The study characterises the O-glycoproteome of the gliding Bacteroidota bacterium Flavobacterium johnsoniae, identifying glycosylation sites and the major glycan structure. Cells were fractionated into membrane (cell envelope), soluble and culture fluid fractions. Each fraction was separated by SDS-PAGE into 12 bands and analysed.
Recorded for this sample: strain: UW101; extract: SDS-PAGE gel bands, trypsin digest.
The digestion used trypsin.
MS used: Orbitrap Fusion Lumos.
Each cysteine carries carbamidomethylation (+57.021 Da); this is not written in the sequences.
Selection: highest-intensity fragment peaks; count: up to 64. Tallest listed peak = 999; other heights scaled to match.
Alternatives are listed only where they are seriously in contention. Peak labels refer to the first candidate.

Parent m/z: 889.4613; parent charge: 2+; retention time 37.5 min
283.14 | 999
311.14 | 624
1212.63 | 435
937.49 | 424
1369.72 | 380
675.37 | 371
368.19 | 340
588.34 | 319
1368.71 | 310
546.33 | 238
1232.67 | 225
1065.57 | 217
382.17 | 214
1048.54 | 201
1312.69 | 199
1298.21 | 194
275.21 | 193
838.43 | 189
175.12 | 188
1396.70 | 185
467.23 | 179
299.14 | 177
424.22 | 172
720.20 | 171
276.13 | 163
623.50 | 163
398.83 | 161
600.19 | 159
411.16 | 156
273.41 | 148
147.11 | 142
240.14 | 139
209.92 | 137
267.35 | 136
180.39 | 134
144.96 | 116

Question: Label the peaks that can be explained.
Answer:
  147.11 y1
  275.21 y2
  276.13 internal FQ
  283.14 a2
  311.14 b2
  467.23 b4
  546.33 y5
  838.43 y7
  937.49 y8
  1048.54 y9-NH3
  1065.57 y9
  1212.63 y10
  1368.71 y12
  1369.72 y12+i

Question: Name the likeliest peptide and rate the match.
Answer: FYVGVFQVEYAAEKK - high

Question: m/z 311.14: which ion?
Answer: m/z 311.14 = b2; the first 2 residues (FY), charge 1+.

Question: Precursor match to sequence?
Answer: Calculation gives m/z 889.4616, hence an error of -0.4 ppm.